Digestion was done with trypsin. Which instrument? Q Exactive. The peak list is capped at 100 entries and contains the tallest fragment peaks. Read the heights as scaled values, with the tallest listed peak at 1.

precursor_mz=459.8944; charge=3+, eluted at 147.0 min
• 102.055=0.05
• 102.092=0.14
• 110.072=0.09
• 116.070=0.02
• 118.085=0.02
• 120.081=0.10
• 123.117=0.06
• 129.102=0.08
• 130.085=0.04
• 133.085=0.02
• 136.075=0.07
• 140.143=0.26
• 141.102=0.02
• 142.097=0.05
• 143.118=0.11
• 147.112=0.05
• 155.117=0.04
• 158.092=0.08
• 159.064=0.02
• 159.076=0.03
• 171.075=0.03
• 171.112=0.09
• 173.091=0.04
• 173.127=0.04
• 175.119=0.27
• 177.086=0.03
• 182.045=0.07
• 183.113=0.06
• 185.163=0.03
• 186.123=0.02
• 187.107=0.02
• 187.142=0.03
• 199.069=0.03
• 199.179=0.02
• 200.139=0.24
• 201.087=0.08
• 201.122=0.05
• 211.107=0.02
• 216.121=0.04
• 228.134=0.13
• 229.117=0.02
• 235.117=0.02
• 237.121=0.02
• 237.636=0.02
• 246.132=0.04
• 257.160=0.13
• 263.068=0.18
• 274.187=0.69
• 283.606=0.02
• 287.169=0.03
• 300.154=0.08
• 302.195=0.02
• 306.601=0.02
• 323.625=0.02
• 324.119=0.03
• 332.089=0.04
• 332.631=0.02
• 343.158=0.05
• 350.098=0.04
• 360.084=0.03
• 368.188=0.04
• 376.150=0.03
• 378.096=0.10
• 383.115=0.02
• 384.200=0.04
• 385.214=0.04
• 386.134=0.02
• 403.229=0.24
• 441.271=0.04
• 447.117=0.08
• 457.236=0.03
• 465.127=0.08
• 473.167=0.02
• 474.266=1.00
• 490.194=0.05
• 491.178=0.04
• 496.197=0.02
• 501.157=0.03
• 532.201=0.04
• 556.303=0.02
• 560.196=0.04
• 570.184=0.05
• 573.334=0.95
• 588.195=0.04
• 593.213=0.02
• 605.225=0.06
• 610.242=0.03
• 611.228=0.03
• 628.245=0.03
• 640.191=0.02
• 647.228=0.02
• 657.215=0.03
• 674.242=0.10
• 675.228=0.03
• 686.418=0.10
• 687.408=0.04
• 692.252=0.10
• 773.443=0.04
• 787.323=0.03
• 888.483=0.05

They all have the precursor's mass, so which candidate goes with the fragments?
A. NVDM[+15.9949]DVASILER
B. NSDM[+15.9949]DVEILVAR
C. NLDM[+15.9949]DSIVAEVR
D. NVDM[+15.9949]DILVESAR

Option C: NLDM[+15.9949]DSIVAEVR.

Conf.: 99%
Annotated peaks:
175.119	y1 +R
274.187	y2 +V
403.229	y3 +E
474.266	y4 +A
237.636	y4 2+
573.334	y5 +V
287.169	y5 2+
686.418	y6 +I
773.443	y7 +S
888.483	y8 +D
228.134	b2 +NL
343.158	b3 +D
490.194	b4 +M[+15.9949]
605.225	b5 +D
692.252	b6 +S
158.092	y1-NH3
257.160	y2-NH3
385.214	y3-H2O
457.236	y4-NH3
556.303	y5-NH3
211.107	b2-NH3
473.167	b4-NH3
588.195	b5-NH3
674.242	b6-H2O
675.228	b6-NH3
787.323	b7-H2O
200.139	a2
143.118	VA-CO internal
171.112	VA internal
173.091	AE-CO internal
173.127	SI-CO internal
183.113	SI-H2O internal
201.087	AE internal
201.122	SI internal
229.117	LD internal
263.068	DM[+15.9949] internal
300.154	VAE internal
332.089	M[+15.9949]DS-H2O internal
350.098	M[+15.9949]DS internal
376.150	LDM[+15.9949] internal
378.096	DM[+15.9949]D internal
465.127	DM[+15.9949]DS internal
491.178	LDM[+15.9949]D internal
102.055	Imm-E